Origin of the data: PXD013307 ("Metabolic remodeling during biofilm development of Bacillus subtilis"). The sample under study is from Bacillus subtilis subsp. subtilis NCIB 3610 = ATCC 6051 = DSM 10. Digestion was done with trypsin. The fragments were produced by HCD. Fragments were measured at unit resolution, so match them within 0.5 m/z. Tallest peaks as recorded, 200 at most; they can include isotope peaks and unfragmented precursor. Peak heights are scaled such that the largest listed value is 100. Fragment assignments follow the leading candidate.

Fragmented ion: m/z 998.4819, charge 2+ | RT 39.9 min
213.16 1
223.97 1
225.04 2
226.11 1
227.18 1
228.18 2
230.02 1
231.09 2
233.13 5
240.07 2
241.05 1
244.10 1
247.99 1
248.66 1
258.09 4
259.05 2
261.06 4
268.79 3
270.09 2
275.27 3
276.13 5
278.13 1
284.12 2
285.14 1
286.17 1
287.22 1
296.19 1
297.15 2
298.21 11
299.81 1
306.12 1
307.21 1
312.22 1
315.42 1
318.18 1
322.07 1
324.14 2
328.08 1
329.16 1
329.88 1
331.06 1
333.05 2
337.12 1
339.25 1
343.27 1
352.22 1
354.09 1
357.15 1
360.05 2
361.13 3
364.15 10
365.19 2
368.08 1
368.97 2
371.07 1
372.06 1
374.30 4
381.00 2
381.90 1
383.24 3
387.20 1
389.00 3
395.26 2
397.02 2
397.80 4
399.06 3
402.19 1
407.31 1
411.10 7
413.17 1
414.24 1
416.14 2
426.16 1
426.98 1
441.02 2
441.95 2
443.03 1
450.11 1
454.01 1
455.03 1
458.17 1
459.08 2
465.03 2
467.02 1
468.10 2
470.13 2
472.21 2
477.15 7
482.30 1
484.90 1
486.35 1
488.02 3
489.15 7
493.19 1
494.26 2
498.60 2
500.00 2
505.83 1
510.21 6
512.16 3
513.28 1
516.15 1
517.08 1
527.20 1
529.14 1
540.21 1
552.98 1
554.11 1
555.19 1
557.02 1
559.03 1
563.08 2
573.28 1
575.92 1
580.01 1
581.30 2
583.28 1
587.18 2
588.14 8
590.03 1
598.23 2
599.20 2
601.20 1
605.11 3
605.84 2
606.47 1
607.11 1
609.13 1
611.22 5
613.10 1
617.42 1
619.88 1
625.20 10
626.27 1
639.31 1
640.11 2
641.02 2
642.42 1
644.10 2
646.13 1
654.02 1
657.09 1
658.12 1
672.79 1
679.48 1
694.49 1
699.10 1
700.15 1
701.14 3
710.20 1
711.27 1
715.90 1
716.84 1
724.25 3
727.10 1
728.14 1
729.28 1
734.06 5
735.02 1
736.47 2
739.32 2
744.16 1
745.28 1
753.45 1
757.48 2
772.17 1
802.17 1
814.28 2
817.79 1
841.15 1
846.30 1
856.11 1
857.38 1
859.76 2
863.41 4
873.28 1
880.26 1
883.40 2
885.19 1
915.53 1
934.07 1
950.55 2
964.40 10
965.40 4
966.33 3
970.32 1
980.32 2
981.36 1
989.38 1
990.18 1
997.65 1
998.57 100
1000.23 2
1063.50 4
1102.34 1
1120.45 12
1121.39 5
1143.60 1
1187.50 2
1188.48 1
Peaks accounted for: y2 +C[Carbamidomethyl]K = 307.21, y3 +G = 364.15, y4 +I = 477.15, y5 +Q = 605.11, y6 +E = 734.06, y7 +E = 863.41, y8 +T = 964.40, y9 +V = 1063.50, y10 +G = 1120.45, b2 +IF = 261.06, b3 +Q = 389.00, y10-H2O = 1102.34, b3-H2O = 371.07, b5-H2O = 529.14, a2 = 233.13, a3 = 361.13, precursor-H2O^2 = 989.38, y3 M+1 = 365.19, y6 M+1 = 735.02, y8 M+1 = 965.40, y10 M+1 = 1121.39
Rank 1: IFQGTESLGVTEEQIGC[Carbamidomethyl]K
Confidence: 90%
Mods: carbamidomethylation on C17
Chemical formula: C85H138N22O31S
Theoretical neutral mass: 1994.9619 Da
Matched intensity: 18%
Bonds covered: 11 of 17
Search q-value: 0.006
Protein: DNA polymerase III PolC-type (polC, P13267)
Location: 1125-1142
Observed mass: 1994.949 Da
Order taken from the database: I1-F2, G4-L8, C17-K18